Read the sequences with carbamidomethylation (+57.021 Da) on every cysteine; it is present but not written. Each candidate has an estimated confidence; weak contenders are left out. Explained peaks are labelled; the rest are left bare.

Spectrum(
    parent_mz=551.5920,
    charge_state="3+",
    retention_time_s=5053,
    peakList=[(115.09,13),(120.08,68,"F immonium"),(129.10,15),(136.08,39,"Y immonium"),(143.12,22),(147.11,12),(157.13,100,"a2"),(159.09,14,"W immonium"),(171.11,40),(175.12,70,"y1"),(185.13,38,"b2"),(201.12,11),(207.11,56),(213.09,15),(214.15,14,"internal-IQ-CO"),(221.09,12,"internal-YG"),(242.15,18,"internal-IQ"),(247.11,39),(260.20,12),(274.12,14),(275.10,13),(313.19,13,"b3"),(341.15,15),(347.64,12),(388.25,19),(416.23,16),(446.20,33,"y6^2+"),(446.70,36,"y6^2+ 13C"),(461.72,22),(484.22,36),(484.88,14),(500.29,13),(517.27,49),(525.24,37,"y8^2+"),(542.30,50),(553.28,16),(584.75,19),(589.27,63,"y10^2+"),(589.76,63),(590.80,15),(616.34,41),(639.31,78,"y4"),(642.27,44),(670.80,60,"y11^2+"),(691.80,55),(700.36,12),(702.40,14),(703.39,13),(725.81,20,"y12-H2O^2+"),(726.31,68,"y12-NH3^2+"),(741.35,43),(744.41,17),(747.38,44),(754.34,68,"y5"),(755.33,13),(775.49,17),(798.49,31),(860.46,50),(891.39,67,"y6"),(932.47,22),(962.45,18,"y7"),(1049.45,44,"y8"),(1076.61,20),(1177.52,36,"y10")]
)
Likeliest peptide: AIQYGASAHDWMFR
Conf.: firm, 99%
Modifications: none; Molecular formula: C75H105N21O20S; Theoretical neutral mass: 1651.7565 Da; Cleavages seen: 9 of 13; Protein: Branched-chain-amino-acid aminotransferase, mitochondrial (Bcat2, O35855); Observed mass: 1651.754 Da

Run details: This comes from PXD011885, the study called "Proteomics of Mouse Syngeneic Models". The sample derives from Mus musculus. Cleavage enzyme: trypsin. Fragmentation by HCD; spectra measured on Q Exactive.